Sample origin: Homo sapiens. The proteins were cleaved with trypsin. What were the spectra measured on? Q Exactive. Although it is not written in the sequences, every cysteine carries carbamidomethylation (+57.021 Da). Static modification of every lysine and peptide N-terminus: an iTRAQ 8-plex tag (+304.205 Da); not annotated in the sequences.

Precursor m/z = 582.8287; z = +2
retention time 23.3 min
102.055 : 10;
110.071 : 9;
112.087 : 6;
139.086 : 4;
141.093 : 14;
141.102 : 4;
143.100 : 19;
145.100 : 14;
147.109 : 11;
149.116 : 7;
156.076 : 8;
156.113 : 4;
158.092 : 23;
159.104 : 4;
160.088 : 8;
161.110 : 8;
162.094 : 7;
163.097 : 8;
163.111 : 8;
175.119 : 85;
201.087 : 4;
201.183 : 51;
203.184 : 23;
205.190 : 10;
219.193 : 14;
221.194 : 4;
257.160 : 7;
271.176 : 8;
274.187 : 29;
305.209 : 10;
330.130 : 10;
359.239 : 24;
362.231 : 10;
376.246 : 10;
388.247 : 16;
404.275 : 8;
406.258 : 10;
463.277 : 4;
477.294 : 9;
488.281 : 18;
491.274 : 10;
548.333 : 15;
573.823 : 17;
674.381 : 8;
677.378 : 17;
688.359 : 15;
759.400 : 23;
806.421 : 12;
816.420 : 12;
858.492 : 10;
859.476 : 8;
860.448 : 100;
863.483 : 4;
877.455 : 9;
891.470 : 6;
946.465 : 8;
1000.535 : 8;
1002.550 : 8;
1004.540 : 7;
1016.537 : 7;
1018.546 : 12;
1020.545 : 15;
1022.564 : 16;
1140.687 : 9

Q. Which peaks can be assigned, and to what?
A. 175.119 is y1, 359.239 is y3, 488.281 is y4, 688.359 is y6, 759.400 is y7, 406.258 is b1, 477.294 is b2, 548.333 is b3, 677.378 is b4, 806.421 is b5, 877.455 is b6, 158.092 is y1-NH3, 271.176 is y2-NH3, 573.823 is prec-H2O 2+, 330.130 is internal-AEE, 102.055 is immonium E, 112.087 is immonium R-NH3, 305.209 is cleaved tag

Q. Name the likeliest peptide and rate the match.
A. TAAEEALR
Reliability: confident

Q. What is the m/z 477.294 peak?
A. Peak at m/z 477.294, assigned b2: the first 2 residues (TA), charge 1+.

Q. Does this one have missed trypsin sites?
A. Zero.

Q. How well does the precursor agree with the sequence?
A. Error in ppm: -2.1 (calculated m/z 582.8299).

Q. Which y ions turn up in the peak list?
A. y1, y3, y4, y6 and y7.